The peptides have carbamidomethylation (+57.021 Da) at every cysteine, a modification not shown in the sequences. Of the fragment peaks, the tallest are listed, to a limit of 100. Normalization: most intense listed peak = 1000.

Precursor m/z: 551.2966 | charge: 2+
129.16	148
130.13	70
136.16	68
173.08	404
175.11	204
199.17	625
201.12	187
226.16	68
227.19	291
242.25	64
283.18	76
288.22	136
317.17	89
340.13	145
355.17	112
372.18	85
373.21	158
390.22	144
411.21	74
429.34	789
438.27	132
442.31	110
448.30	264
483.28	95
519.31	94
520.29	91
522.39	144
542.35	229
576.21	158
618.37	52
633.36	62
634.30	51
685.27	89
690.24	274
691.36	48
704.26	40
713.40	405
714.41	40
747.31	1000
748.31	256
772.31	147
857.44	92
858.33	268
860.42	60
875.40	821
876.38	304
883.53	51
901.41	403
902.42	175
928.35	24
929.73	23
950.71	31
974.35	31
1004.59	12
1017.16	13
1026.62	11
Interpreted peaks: y8 (747.31); y9 (875.40); a2 (199.17); y9 M+1 (876.38); b2 (227.19); y7 (690.24); y9-17 (858.33); y3 (448.30); y8 M+1 (748.31); prec-18(2+) (542.35); y1 (175.11); y5 (576.21); y2 (288.22); y9(2+) (438.27); b3 (355.17); y4 (519.31); y9-18 (857.44); y6(2+) (317.17); y6 (633.36); y7 M+1 (691.36)
Call: LIQGGGGACLR (0.99)
Formula: C45H80N16O14S
Calculated mass: 1100.5761 Da
Share of listed intensity explained: 54%
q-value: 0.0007
Protein match: Uncharacterized protein LOC570656 precursor (adam9b, A9JSX7)
Precursor neutral mass: 1100.579 Da
Residues whose order the peaks leave open: none

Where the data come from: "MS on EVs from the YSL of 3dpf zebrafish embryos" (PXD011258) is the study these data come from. In terms of species, the sample is from Danio rerio. Recorded for this sample: material: extracellular vesicles. The proteins were cleaved with trypsin. Setup: LTQ Orbitrap, HCD. Fragment m/z values are accurate only to about 0.5.